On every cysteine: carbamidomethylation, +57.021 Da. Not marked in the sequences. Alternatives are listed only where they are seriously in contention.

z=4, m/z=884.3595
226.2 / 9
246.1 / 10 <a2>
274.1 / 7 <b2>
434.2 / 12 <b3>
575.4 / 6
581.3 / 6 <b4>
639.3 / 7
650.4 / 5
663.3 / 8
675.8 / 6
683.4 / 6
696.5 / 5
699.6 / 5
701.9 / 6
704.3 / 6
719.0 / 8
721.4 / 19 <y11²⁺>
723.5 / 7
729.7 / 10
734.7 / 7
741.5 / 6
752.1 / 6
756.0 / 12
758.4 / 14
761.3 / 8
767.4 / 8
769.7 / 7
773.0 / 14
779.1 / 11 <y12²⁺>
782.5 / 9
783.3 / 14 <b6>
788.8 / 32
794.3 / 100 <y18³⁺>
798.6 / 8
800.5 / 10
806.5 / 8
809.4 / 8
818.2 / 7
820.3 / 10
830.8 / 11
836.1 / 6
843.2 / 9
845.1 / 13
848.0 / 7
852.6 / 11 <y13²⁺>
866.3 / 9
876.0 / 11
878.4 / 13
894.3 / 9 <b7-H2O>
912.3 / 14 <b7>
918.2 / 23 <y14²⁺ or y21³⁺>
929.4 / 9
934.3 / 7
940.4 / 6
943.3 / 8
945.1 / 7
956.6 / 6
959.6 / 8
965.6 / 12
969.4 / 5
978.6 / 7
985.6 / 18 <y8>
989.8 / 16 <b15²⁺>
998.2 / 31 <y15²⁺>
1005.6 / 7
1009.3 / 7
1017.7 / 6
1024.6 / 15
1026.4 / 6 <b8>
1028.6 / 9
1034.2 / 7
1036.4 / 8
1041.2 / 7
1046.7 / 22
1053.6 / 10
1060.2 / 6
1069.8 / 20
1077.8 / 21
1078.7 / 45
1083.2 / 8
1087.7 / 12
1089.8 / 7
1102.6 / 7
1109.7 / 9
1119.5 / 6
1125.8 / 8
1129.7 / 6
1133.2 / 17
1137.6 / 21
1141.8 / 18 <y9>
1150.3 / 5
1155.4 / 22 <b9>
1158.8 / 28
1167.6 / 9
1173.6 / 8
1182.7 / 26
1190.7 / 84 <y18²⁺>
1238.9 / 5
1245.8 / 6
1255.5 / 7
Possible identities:
1) CLCFSDENEPQCCMM[+15.9949]DNWRPCQPLKSR (medium)
2) CLCFSDENEPQCCM[+15.9949]MDNWRPCQPLKSR (very low)
The doubt is over which residue is modified.
Protein's organism: Pogona vitticeps
Measured neutral mass: 3533.409 Da

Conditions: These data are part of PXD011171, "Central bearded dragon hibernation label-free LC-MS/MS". The biological source of the sample is Pogona vitticeps. The proteins underwent trypsin digestion. Which instrument? Orbitrap Fusion Lumos. Fragment masses are of low resolution, good to about 0.5 m/z.